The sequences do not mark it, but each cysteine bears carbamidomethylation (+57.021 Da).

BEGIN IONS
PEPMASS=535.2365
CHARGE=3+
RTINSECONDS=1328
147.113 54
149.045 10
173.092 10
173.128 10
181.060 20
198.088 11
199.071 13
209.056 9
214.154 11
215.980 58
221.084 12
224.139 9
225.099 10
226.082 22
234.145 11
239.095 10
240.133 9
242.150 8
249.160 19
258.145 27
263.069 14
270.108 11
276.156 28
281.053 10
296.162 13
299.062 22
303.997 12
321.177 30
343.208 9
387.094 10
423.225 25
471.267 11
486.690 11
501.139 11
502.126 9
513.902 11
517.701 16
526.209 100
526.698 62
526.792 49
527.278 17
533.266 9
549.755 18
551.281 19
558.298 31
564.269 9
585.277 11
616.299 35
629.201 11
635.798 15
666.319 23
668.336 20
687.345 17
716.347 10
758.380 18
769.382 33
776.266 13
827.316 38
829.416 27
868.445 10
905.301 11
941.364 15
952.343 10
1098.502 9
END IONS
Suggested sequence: M[Oxidation]DATAN[Deamidated]DVTSDRYK (95%)
Precursor error: +2.8 ppm; Backbone bonds with an ion: 8 of 13; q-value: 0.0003; Organism: Bos taurus; Order taken from the database: M1-D2, N6-D7, S10-Y13
Peak identities: y1 (147.113), b2-CH4SO (199.071), b2 (263.069), b3-CH4SO (270.108), precursor-CH4SO+++ (513.902), y9++ (549.755), y10++ (585.277), y11++ (635.798), y5 (668.336), y6 (769.382), y7 (868.445), y9 (1098.502)

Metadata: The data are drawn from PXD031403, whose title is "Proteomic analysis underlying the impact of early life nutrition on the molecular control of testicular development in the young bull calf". In terms of species, the sample is from Bos taurus. Recorded for this sample: material: testes parenchyma. Digestion of the proteins employed trypsin. How were the spectra acquired? On Q Exactive, using HCD.